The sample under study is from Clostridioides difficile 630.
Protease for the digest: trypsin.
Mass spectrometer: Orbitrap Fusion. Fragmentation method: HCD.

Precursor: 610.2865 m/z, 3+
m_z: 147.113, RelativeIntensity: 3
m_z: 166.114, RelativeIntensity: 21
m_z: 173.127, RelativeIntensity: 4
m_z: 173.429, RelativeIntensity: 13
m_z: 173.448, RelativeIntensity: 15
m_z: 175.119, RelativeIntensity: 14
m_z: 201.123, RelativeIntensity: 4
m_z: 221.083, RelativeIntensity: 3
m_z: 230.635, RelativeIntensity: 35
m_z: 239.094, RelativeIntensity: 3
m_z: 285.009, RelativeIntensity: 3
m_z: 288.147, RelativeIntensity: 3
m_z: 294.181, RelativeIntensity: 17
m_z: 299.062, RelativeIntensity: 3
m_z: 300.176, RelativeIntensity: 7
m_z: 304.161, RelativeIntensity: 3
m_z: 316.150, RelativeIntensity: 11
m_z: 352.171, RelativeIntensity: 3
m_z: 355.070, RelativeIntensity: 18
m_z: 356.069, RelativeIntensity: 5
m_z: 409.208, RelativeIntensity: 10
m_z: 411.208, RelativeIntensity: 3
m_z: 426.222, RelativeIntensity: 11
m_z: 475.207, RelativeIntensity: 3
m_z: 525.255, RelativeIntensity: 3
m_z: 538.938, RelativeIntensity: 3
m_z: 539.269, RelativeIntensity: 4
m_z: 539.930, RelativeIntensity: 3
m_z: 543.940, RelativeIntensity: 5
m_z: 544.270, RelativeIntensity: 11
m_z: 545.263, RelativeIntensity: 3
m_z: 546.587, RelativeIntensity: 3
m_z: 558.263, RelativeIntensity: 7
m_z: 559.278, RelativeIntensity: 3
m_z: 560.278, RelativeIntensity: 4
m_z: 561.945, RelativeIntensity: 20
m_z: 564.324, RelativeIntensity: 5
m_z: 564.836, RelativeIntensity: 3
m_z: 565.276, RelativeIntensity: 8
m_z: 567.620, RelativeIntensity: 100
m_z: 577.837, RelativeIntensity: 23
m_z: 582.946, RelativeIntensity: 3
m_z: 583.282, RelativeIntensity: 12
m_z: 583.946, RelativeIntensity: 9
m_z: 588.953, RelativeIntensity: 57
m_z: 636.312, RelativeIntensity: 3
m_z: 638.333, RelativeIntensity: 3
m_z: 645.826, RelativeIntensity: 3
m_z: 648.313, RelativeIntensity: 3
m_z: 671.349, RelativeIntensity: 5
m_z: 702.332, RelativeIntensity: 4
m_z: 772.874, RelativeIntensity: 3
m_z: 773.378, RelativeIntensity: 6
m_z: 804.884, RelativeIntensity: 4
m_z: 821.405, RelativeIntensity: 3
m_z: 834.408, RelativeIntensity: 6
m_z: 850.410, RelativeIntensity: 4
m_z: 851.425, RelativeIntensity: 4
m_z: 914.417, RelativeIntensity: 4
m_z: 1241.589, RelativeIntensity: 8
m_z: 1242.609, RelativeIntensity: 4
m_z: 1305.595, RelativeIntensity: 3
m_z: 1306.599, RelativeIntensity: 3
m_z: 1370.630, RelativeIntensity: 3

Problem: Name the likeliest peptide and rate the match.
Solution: RGNM[+15.9949]LNM[+15.9949]EYIDERR
Assignment confidence: 0.99
Also possible: none

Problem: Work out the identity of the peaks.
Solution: 175.119 [y(1)]; 166.114 [y(2)^2+]; 230.635 [y(3)^2+]; 288.147 [y(4)^2+]; 851.425 [y(6)]; 426.222 [y(6)^2+]; 475.207 [b(4)]; 702.332 [b(6)]; 558.263 [y(4)-NH3]; 671.349 [y(5)-NH3]; 834.408 [y(6)-NH3]; 411.208 [b(4)-CH4SO]; 638.333 [b(6)-CH4SO]; 914.417 [b(8)-CH4SO]; 1305.595 [b(11)-CH4SO]; 300.176 [a(3)]; 588.953 [precursor-CH4SO^3+]; 1306.599 [b(11)-CH4SO iso1]

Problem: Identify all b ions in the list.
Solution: b4 and b6.

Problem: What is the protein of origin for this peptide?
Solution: Elongation factor 4 (lepA, Q182F4), residues 430 to 443.

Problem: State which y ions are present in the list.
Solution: y1, y2, y3, y4 and y6.

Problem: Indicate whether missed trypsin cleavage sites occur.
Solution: 2, on the C-terminal side of R1 and R13.